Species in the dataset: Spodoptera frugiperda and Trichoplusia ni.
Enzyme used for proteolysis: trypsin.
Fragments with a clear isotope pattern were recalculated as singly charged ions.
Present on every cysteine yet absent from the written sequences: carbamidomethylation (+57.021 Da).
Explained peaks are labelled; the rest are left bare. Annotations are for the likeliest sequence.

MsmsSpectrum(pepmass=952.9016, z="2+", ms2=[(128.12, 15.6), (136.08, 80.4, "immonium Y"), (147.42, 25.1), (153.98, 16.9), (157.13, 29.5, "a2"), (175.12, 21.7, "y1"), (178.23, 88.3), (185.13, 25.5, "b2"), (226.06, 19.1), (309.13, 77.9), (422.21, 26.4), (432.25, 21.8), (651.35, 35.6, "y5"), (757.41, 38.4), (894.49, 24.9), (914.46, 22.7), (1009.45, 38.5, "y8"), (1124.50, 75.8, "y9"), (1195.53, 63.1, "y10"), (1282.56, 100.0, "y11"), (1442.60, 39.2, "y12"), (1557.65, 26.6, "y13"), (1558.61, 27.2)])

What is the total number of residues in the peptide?
16 amino acid residues.

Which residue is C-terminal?
Residue: arginine (R).

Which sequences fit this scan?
{"ALYDCSADNEDELSFR": "99%"}

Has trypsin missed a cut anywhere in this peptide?
No, none.